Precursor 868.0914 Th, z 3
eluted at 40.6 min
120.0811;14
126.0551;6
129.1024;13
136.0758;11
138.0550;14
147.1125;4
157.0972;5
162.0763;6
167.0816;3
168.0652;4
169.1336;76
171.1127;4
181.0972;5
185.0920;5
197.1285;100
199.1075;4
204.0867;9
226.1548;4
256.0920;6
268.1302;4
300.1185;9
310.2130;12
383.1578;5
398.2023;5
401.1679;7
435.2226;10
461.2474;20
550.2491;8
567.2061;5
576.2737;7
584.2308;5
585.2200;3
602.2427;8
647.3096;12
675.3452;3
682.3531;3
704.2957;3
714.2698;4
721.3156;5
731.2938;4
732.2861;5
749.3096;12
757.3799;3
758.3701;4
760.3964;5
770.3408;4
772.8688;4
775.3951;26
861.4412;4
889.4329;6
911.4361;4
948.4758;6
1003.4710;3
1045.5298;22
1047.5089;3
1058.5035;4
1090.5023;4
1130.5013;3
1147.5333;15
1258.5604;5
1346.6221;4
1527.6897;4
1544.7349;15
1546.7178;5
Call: PVIPSDTSNFPTAQGSNNPKDNSSK
Certainty: high
Precursor mass error: +8.3 ppm | Share of listed intensity explained: 66% | Backbone bonds with an ion: 13 of 24 | Protein: Uncharacterized protein (ALT_1119, A0AAN4T7D5) | Location: 2-26 | Measured neutral mass: 2601.252 Da
Assigned peaks:
  147.1125 y1
  435.2226 y4
  550.2491 y5
  775.3951 y7
  889.4329 y8
  1003.4710 y9
  1090.5023 y10
  1147.5333 y11
  1346.6221 y13
  1544.7349 y15
  772.8688 y15 2+
  197.1285 b2
  310.2130 b3
  911.4361 b9
  1058.5035 b10
  129.1024 y1-H2O
  757.3799 y7-H2O
  758.3701 y7-NH3
  1130.5013 y11-NH3
  1258.5604 y12-NH3
  1527.6897 y15-NH3
  169.1336 a2
  157.0972 internal PS-CO
  167.0816 internal PS-H2O
  171.1127 internal PT-CO
  181.0972 internal PT-H2O
  185.0920 internal PS
  199.1075 internal PT
  226.1548 internal PK
  300.1185 internal PSD
  398.2023 internal PTAQ
  401.1679 internal PSDT
  602.2427 internal PSDTSN
  120.0811 imm. F

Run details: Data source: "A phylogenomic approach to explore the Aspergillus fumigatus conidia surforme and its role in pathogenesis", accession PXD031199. Recorded for this sample: material: conidial surface peptides (trypsin shaving); medium: potato dextrose agar. Proteolysis: trypsin. MS/MS acquired on Q Exactive HF.